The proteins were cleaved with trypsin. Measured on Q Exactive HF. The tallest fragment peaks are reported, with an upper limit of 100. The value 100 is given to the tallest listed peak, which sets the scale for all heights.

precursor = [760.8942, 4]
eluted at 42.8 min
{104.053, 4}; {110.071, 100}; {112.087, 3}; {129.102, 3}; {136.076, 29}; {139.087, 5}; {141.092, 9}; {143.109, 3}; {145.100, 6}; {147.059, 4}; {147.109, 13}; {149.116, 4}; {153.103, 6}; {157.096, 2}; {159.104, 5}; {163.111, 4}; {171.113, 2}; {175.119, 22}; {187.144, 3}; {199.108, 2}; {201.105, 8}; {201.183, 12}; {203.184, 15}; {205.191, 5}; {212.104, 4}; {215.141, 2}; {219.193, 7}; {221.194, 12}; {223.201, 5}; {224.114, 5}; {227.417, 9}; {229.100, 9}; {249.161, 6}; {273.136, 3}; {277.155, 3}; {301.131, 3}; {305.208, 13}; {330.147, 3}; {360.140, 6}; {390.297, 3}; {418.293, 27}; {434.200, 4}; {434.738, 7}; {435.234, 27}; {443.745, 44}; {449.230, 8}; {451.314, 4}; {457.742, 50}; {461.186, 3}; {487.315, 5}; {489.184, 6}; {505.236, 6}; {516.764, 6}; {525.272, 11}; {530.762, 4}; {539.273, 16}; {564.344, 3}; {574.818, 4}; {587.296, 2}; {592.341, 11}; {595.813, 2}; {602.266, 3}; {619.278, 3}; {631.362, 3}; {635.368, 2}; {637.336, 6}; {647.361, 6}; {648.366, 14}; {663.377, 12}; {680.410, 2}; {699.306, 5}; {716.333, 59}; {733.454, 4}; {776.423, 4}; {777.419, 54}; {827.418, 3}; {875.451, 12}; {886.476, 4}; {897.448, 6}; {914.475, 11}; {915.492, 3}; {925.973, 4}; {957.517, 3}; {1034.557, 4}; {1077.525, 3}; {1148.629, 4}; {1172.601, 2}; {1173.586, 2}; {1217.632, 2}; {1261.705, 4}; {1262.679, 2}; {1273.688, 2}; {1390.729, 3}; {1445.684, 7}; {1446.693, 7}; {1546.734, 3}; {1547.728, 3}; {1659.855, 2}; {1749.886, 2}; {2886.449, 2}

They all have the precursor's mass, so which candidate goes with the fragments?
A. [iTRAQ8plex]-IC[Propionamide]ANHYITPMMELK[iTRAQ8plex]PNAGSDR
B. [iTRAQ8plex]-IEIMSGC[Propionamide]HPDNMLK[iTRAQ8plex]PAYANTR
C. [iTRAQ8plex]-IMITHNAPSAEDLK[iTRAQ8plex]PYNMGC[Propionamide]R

The answer is [iTRAQ8plex]-IC[Propionamide]ANHYITPMMELK[iTRAQ8plex]PNAGSDR, option A. Matches among the b and y ions: 21 for A, 2 for B and 2 for C.

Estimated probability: 0.90
Marked peaks:
175.119 → y1
434.200 → y4
505.236 → y5
619.278 → y6
716.333 → y7
1148.629 → y8
574.818 → y8^2+
1261.705 → y9
631.362 → y9^2+
1749.886 → y13
875.451 → y13^2+
925.973 → y14^2+
418.293 → b1
592.341 → b2
663.377 → b3
777.419 → b4
914.475 → b5
457.742 → b5^2+
1077.525 → b6
539.273 → b6^2+
595.813 → b7^2+
699.306 → y7-NH3
897.448 → b5-NH3
449.230 → b5-NH3^2+
530.762 → b6-NH3^2+
1172.601 → b7-H2O
1173.586 → b7-NH3
587.296 → b7-NH3^2+
637.336 → b8-H2O^2+
390.297 → a1
564.344 → a2
171.113 → int(TP-CO)
199.108 → int(TP)
201.105 → int(PM-CO)
212.104 → int(PN)
229.100 → int(PM)
249.161 → int(YI-CO)
273.136 → int(HY-CO)
277.155 → int(YI)
301.131 → int(HY)
330.147 → int(TPM)
360.140 → int(PMM)
461.186 → int(TPMM)
489.184 → int(PMME)
602.266 → int(PMMEL)
104.053 → imm(M)
110.071 → imm(H)
112.087 → imm(R-NH3)
136.076 → imm(Y)